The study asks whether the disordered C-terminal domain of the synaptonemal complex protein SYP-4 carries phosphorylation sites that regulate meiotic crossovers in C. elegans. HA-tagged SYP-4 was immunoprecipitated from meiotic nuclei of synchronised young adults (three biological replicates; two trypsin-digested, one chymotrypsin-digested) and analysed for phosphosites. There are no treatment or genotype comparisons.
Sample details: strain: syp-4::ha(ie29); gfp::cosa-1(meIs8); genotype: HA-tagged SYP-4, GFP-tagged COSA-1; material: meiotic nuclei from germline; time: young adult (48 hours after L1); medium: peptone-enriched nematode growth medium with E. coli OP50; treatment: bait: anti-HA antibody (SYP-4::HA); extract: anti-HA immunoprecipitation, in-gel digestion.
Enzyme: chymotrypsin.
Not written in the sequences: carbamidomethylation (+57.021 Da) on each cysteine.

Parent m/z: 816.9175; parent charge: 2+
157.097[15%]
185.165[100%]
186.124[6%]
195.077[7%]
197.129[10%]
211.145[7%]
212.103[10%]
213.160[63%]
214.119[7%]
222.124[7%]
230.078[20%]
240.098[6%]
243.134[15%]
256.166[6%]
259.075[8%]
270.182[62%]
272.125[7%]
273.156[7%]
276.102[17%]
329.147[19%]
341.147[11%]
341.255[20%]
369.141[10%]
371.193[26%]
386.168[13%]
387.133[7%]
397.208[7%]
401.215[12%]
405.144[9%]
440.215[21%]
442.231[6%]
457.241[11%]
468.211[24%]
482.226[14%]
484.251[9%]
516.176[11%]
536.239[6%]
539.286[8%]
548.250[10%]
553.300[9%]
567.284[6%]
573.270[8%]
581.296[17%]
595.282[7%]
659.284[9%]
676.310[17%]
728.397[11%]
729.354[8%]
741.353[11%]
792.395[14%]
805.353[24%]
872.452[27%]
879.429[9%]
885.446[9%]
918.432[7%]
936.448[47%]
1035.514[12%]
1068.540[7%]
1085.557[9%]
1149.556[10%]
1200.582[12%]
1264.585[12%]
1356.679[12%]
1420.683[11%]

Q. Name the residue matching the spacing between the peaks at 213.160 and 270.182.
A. The gap is 57.022, which matches glycine (G), residue mass 57.021.

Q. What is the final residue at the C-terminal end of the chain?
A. Leucine or isoleucine (L/I).

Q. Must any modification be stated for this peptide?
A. Yes, it carries oxidation on M12.

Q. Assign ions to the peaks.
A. y4 536.239, y6 +KQ 792.395, y7 +S 879.429, y7++ 440.215, y8 +G 936.448, y9 +V 1035.514, y10 +N 1149.556, y11 +D 1264.585, y13 +GV 1420.683, b2 +LV 213.160, b3 +G 270.182, y2-H2O 243.134, y3-H2O 371.193, y6-CH4SO 728.397, y8-CH4SO 872.452, y8-H2O 918.432, y10-CH4SO 1085.557, y11-CH4SO 1200.582, y13-CH4SO 1356.679, b6-NH3 581.296, a2 185.165, int(VG) 157.097, int(NV-CO) 186.124, int(NV) 214.119, int(DN) 230.078, int(VGV) 256.166, int(GVD) 272.125, int(GSK) 273.156, int(QM[+15.9949]) 276.102, int(VDN) 329.147, int(GVDN) 386.168, int(M[+15.9949]QE-H2O) 387.133, int(GSKQ) 401.215, int(M[+15.9949]QE) 405.144

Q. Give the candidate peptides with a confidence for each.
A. LVGVDNVGSKQM[+15.9949]QEI
Match probability: 99%